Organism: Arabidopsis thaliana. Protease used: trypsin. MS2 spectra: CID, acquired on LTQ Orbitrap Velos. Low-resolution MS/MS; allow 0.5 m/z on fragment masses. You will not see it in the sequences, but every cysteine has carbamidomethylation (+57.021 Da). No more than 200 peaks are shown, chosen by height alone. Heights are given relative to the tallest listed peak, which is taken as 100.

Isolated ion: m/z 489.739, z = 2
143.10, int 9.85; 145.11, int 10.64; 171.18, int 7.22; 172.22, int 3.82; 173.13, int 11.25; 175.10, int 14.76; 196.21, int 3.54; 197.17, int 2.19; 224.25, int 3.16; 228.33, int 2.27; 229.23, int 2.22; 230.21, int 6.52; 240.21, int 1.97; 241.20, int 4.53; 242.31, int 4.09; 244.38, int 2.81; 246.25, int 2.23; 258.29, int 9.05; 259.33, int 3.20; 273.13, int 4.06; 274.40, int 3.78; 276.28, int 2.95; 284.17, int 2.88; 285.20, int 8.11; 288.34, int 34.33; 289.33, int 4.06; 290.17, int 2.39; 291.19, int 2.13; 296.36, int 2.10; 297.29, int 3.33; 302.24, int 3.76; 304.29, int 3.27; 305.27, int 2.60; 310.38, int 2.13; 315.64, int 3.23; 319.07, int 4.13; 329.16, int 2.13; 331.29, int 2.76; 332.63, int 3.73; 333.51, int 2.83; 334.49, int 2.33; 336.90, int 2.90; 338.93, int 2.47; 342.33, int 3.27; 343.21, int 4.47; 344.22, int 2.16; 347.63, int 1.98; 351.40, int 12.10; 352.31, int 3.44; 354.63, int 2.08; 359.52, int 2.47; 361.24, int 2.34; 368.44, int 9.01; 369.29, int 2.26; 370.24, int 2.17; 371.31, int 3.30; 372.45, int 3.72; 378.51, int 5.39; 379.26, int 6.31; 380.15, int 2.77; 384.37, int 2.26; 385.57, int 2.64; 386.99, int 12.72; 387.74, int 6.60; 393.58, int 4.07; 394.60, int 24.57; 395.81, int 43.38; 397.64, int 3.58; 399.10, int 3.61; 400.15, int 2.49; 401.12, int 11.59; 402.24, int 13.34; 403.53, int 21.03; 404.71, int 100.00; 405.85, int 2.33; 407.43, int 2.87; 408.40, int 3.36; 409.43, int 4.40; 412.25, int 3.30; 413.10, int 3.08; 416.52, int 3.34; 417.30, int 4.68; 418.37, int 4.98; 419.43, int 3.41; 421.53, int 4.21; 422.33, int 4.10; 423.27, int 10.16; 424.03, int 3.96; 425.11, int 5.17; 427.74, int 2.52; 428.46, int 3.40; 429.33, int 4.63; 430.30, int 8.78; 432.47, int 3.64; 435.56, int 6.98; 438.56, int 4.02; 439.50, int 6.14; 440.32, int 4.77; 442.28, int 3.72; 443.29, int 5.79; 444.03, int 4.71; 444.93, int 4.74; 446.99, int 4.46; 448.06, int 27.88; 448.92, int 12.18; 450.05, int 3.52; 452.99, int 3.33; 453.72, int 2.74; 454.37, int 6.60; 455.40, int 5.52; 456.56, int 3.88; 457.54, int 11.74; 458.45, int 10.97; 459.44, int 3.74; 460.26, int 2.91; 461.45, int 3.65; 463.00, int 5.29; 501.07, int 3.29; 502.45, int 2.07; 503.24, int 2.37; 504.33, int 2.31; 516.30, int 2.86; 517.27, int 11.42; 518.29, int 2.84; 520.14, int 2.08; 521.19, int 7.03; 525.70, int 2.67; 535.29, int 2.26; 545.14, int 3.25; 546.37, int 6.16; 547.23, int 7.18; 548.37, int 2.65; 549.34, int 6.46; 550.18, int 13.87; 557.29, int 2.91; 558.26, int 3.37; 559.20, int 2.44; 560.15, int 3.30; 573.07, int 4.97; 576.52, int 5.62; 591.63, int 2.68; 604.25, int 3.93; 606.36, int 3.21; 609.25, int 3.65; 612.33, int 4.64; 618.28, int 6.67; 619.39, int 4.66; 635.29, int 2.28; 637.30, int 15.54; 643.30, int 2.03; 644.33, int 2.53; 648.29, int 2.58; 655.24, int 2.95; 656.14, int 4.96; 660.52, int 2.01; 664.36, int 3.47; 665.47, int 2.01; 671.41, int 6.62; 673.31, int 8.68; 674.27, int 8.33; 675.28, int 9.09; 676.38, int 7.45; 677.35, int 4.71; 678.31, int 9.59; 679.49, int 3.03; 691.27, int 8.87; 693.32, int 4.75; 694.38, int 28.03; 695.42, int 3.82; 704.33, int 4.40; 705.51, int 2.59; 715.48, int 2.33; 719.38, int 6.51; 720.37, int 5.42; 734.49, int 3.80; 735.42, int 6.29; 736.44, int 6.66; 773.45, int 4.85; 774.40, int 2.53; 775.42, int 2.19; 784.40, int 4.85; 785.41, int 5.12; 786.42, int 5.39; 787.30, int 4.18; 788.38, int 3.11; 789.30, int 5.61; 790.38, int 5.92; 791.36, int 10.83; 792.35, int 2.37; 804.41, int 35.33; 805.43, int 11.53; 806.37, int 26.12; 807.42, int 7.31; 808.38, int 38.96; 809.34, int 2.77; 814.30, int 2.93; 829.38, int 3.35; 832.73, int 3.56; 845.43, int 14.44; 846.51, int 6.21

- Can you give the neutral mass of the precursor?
  The calculation (m/z − 1.00728) × 2 returns 977.463 Da.

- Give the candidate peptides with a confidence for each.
  GINGSM[Oxidation]DLR [99%]

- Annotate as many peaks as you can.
  * 143.10 = a2
* 171.18 = b2
* 175.10 = y1
* 285.20 = b3
* 288.34 = y2
* 395.81 = y7-H2O 2+
* 404.71 = y7 2+
* 550.18 = y4
* 637.30 = y5
* 673.31 = b7-H2O
* 691.27 = b7
* 694.38 = y6
* 695.42 = y6 iso1
* 791.36 = y7-NH3
* 792.35 = y7-NH3 iso1
* 804.41 = b8
* 805.43 = b8 iso1
* 808.38 = y7
* 809.34 = y7 iso1

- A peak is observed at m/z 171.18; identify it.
  The peak at m/z 171.18 is b2: the first 2 residues (GI), charge 1+.

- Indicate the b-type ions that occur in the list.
  b2, b3, b7 and b8.